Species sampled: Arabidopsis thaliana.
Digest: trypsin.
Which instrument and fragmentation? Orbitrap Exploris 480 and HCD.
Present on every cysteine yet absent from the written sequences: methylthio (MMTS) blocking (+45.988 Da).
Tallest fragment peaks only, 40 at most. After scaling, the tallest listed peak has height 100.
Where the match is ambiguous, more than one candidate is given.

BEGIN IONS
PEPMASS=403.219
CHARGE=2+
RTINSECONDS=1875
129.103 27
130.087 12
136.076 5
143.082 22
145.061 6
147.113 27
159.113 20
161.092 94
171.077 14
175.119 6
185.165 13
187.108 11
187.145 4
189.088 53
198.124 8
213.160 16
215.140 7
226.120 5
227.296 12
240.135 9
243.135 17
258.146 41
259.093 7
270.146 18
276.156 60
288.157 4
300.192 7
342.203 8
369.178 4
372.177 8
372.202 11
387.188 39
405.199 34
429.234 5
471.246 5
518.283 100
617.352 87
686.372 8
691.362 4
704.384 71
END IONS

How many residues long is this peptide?
A total of 7 residues.

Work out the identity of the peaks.
518.283: y4, 161.092: a2, 617.352: y5, 704.384: y6, 276.156: y2, 189.088: b2, 258.146: y2-H2O, 387.188: y3-H2O, 405.199: y3, 147.113: y1, 129.103: y1-H2O, 159.113: SV-CO internal, 270.146: b3-H2O, 243.135: LE internal, 213.160: VL internal, 171.077: b2-H2O, 185.165: VL-CO internal, 130.087: y1-NH3, 187.108: SV internal, 342.203: VLE internal, 372.177: LEE internal, 686.372: y6-H2O, 259.093: EE internal, 215.140: LE-CO internal, 300.192: SVL internal, 429.234: SVLE internal, 471.246: VLEE internal, 288.157: b3

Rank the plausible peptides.
TSVLEEK (99%)

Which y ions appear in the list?
y1, y2, y3, y4, y5 and y6.

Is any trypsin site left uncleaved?
None present.

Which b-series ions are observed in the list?
b2 and b3.

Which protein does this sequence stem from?
Emb2734 (AXX17_At5g19740, A0A178UQ41), residues 683 to 689 (not unique: other genes encoding it, 1).